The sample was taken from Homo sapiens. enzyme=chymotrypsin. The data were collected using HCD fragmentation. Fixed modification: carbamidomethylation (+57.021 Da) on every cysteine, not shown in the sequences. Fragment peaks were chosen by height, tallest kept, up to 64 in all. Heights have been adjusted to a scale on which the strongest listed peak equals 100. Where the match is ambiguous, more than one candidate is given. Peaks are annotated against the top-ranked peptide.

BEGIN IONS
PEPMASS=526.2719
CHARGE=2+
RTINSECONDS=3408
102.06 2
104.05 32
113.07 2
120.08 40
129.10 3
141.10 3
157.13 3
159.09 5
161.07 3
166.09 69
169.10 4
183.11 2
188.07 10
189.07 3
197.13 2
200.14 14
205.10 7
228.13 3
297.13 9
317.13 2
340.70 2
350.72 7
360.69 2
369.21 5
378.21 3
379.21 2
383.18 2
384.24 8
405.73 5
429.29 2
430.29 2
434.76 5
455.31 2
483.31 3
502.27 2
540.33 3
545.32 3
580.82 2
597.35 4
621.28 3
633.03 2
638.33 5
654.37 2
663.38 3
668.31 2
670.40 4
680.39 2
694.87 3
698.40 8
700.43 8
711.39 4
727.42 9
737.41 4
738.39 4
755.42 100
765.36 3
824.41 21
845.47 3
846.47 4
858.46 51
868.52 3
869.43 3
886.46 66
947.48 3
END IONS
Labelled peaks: 166.09 y1; 297.13 y2; 668.31 y7; 824.41 y8; 228.13 b2; 384.24 b3; 483.31 b4; 540.33 b5; 597.35 b6; 698.40 b7; 755.42 b8; 378.21 b8^2; 886.46 b9; 680.39 b7-18; 340.70 b7-18^2; 737.41 b8-18; 738.39 b8-17; 369.21 b8-18^2; 869.43 b9-17; 200.14 a2; 455.31 a4; 670.40 a7; 727.42 a8; 858.46 a9; 161.07 internal GM-28; 189.07 internal GM; 104.05 M immonium; 120.08 F immonium
Possible sequences: {"NIRVGGTGMF": "near certain"}
Mods: none
Elemental formula: C45H74N14O13S
Monoisotopic mass: 1050.5280 Da
Cleavages seen: 8 of 9
Source protein: Uromodulin (UMOD, P07911)
Residues: 447-456
Organism: Homo sapiens
Precursor neutral mass: 1050.529 Da